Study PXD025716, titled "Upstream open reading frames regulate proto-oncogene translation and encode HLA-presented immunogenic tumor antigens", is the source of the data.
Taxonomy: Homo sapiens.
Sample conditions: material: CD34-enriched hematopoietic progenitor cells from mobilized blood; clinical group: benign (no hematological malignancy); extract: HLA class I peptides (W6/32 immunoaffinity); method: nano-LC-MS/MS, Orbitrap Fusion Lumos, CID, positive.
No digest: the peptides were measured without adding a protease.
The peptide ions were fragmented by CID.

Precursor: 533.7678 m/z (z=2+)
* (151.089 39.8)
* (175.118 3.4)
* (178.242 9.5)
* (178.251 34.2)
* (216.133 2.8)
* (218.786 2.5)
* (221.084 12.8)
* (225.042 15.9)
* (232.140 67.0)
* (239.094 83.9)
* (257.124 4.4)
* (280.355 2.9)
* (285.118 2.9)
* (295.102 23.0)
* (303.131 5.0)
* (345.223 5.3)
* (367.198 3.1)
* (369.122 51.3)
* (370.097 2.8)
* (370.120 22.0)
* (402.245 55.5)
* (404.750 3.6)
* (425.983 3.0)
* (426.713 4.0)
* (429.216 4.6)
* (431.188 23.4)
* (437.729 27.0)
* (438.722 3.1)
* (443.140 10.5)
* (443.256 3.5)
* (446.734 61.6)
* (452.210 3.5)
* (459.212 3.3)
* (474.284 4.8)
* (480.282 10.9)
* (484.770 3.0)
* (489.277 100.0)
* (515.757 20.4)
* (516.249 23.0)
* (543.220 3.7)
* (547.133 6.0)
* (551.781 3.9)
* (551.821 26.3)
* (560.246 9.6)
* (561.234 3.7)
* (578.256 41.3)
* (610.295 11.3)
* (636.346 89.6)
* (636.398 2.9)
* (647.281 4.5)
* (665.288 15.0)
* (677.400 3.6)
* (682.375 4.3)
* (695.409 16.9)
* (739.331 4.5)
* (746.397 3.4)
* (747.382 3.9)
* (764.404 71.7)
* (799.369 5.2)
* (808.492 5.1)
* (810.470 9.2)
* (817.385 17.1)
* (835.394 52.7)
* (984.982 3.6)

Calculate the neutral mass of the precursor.
From (m/z − 1.00728) × 2 we get 1065.521 Da.

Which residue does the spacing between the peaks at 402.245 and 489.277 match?
The separation is 87.032, consistent with serine (S) at residue mass 87.032.

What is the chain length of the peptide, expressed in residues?
It has 10 residues.

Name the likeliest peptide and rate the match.
SSQQFSGIGR, probability 0.99

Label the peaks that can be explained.
175.118 = y1, 232.140 = y2, 345.223 = y3, 402.245 = y4, 489.277 = y5, 636.346 = y6, 764.404 = y7, 446.734 = y8++, 303.131 = b3, 431.188 = b4, 578.256 = b5, 665.288 = b6, 835.394 = b8, 746.397 = y7-H2O, 747.382 = y7-NH3, 437.729 = y8-H2O++, 285.118 = b3-H2O, 560.246 = b5-H2O, 561.234 = b5-NH3, 647.281 = b6-H2O, 817.385 = b8-H2O, 257.124 = int. QQ